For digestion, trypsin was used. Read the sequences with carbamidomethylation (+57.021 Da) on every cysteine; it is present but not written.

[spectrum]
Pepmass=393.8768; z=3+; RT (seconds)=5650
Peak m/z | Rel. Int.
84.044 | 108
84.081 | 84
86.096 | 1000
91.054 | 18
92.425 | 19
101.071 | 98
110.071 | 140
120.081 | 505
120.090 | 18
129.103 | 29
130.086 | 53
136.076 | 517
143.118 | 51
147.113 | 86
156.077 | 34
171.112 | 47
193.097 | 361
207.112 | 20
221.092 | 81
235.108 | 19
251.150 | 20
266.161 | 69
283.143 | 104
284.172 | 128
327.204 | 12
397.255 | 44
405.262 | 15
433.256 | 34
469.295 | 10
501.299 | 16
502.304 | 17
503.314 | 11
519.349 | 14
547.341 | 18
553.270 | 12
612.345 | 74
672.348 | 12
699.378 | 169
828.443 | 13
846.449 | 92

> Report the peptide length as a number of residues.
10 residues long.

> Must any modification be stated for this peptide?
No modifications to list.

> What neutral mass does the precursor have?
With 1.00728 as the proton mass, (m/z − 1.00728) × 3 = 1178.609 Da.

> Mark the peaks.
147.113 = y1, 284.172 = y2, 397.255 = y3, 612.345 = y5, 699.378 = y6, 846.449 = y7, 171.112 = b2, 129.103 = y1-H2O, 130.086 = y1-NH3, 266.161 = y2-H2O, 828.443 = y7-H2O, 143.118 = a2, 193.097 = int(GY-CO), 207.112 = int(FS-CO), 221.092 = int(GY), 235.108 = int(FS), 251.150 = int(IH), 84.044 = imm(Q-NH3), 84.081 = imm(K-NH3), 86.096 = imm(L/I), 101.071 = imm(Q), 110.071 = imm(H), 120.081 = imm(F), 136.076 = imm(Y)

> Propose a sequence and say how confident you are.
LGYFSSQIHK
Estimated confidence: 0.99
Runners-up: none close

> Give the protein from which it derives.
D-3-phosphoglycerate dehydrogenase (C2R92_00755, A0A1V3B6D7, Helicobacter pylori), residues 334 to 343; number of other genes with the same peptide: 28.

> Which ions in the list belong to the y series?
y1, y2, y3, y5, y6 and y7.

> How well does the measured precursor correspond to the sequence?
Compared with the calculated m/z (393.8767), the error amounts to +0.1 ppm.

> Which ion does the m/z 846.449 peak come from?
m/z 846.449 corresponds to y7, i.e. the last 7 residues (FSSQIHK), charge 1+.